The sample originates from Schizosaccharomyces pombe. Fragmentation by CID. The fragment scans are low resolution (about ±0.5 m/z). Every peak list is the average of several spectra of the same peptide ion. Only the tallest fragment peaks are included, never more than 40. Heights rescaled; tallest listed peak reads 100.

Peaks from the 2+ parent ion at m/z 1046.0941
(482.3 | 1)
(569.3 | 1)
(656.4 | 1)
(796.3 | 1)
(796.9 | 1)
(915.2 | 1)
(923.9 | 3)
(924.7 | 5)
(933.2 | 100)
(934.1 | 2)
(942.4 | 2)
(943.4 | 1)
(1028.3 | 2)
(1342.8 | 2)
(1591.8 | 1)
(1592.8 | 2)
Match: ILPPNTLSTLVNTASSPIPR (very likely)
Chemical formula: C93H159N25O29
Intensity explained: 89%
Interpreted peaks:
- y_4, 482.3
- y_5, 569.3
- y_6, 656.4
- y_9, 942.4
- y_18²⁺, 933.2
- y_18-H2O²⁺, 923.9
- b_16-NH3, 1592.8
- y_9+i, 943.4